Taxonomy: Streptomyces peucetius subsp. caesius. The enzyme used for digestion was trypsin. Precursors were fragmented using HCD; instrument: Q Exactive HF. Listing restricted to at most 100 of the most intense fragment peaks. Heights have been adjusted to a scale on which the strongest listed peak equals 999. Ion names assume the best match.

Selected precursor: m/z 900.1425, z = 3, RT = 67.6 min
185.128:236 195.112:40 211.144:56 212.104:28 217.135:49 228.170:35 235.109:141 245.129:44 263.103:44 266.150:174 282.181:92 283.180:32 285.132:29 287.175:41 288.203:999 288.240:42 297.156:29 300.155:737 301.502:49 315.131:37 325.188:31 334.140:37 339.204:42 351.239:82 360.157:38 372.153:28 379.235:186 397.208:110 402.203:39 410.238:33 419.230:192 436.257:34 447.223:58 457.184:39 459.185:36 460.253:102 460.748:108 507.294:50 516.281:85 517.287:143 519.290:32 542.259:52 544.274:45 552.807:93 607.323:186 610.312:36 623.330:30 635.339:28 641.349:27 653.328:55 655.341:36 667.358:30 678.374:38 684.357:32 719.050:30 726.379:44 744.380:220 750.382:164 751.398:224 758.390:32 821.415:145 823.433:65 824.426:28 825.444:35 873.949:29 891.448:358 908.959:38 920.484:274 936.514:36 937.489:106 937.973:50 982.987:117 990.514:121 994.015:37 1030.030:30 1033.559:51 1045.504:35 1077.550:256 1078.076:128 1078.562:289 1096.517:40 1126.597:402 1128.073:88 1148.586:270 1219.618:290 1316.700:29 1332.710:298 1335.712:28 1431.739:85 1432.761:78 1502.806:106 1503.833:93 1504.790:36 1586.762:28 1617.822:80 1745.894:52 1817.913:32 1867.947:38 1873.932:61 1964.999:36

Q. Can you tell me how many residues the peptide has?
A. Its length is 27 residues.

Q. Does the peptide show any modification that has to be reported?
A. No modification to report.

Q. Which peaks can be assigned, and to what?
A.
m/z 288.20: y2
m/z 300.16: b3
m/z 1126.60: y23²⁺
m/z 891.45: y7
m/z 1332.71: y12
m/z 1219.62: y11
m/z 1078.56: y9 isotope
m/z 1148.59: y10
m/z 1077.55: y9
m/z 185.13: b2
m/z 744.38: y6
m/z 419.23: a4
m/z 379.24: int PPAI
m/z 607.32: y5
m/z 266.15: int PPA
m/z 235.11: int DF-CO
m/z 1078.08: y22²⁺
m/z 990.51: y8
m/z 937.49: y19²⁺
m/z 1502.81: y14
m/z 460.25: y4
m/z 282.18: int PAI
m/z 516.28: a5
m/z 1617.82: y15
m/z 1873.93: y19
m/z 447.22: b4
m/z 1745.89: y17
m/z 507.29: int PPAIGA
m/z 217.14: int FP-CO
m/z 544.27: b5
m/z 263.10: int DF
m/z 726.38: y6-H2O
m/z 245.13: int FP
m/z 339.20: int PAIG
m/z 195.11: int PP
m/z 457.18: int HFGD
m/z 908.96: y18²⁺
m/z 360.16: int DFP
m/z 334.14: int ADF
m/z 994.02: y20²⁺
m/z 315.13: int AGAD
m/z 610.31: y11²⁺
m/z 825.44: b8
m/z 436.26: int PPAIG
m/z 410.24: int PAIGA
m/z 623.33: b6-H2O
m/z 285.13: int FH

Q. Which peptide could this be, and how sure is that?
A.
  LADFPPAIGAGADAVLAASVFHFGDLR (99%)

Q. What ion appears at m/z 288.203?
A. The peak at m/z 288.203 is assigned to y2, which represents the last 2 residues (LR), charge 1+.

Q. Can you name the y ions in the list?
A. y2, y4, y5, y6, y7, y8, y9, y10, y11, y12, y14, y15, y17, y18, y19, y20, y22 and y23.

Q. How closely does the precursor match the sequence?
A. Calculation gives m/z 900.1378, hence an error of +5.3 ppm.

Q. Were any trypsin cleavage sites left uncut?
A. None were missed.